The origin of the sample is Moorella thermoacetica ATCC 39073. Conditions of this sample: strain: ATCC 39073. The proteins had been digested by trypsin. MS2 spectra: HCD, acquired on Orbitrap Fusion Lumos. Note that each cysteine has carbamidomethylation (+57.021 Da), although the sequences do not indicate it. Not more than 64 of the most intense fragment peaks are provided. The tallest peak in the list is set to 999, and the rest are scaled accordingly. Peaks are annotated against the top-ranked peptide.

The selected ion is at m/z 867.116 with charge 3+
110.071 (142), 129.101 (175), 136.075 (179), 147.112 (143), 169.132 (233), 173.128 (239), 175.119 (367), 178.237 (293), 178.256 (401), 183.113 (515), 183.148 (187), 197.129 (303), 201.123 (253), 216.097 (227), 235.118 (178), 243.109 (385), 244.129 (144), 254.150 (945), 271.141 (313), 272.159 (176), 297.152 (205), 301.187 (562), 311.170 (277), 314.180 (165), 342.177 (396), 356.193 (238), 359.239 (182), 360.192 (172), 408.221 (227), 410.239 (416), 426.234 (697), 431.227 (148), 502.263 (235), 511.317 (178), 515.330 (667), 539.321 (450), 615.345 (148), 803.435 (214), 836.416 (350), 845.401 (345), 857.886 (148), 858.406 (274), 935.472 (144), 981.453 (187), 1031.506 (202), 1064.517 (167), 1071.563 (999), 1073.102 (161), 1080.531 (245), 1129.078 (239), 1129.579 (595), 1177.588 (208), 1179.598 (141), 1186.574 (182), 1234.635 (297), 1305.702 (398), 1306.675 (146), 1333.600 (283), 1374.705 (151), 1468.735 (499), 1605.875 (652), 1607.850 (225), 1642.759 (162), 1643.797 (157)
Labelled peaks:
1071.563: y11
254.150: b3-H2O
515.330: y5
1129.579: y22++ M+1
183.113: b2-H2O
1468.735: y14
539.321: b6
175.119: y1
1234.635: y12
311.170: internal-PAAA
201.123: b2
1080.531: y21++
1129.078: y22++
173.128: a2
502.263: internal-PVYAA
1607.850: b16-H2O
136.075: imm(Y)
272.159: b3
360.192: internal-PVY
431.227: internal-APVY
615.345: internal-PVYAAI
244.129: internal-TAA
110.071: imm(H)
Rank 1: VTAAPVYAAISSPHYPAAAMDGIAVR
Certainty: 90%
PTMs: none
Chemical formula: C117H183N31O34S
Calculated monoisotopic mass: 2598.3264 Da
Matched intensity: 43%
Cleavages seen: 10 of 25
Observed mass: 2598.326 Da